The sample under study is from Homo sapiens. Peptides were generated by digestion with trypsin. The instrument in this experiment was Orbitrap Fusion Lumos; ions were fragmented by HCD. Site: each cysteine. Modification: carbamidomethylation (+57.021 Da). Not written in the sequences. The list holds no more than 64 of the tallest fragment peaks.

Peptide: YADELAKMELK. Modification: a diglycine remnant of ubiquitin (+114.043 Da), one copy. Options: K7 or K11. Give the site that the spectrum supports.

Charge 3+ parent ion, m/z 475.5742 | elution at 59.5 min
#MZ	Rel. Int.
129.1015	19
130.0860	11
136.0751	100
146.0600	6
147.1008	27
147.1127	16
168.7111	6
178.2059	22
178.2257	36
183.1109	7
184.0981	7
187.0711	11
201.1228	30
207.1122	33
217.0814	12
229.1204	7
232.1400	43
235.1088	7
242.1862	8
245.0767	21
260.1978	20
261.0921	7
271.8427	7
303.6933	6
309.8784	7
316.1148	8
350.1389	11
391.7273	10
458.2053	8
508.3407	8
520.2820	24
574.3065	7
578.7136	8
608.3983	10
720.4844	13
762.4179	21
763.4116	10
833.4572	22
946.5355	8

Modified at K7: YADELAK[+114.0429]MELK. On the basis of y1 at 147.1127, y2 at 260.1978 and y4 at 520.2820, the site that fits is K7, not K11.

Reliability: very high
Annotation: 136.0751: immonium Y; 207.1122: a2; 520.2820: y4; 833.4572: y6; 762.4179: y5; 245.0767: DE internal; 260.1978: y2; 129.1015: y1-H2O; 147.1127: y1; 217.0814: DE-CO internal; 130.0860: y1-NH3; 187.0711: AD internal; 350.1389: b3; 242.1862: y2-H2O; 316.1148: ADE internal; 946.5355: y7; 235.1088: b2; 261.0921: ME internal